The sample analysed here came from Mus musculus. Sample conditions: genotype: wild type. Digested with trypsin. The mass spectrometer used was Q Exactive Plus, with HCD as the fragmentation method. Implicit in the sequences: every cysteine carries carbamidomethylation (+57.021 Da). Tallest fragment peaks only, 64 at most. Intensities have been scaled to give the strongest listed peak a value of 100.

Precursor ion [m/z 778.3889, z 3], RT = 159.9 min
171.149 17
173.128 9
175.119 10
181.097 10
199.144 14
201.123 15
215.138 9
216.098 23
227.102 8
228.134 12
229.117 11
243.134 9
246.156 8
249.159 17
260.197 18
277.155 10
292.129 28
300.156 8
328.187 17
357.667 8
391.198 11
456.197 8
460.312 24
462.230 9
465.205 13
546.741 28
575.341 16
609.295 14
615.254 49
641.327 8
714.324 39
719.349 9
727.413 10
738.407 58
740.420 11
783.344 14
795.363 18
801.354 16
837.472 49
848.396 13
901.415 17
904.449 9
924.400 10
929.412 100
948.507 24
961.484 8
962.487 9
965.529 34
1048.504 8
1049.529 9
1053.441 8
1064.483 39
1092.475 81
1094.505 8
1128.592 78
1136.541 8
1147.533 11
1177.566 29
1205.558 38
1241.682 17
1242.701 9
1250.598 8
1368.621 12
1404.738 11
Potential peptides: no peptide assigned
Neutral mass: 2332.145 Da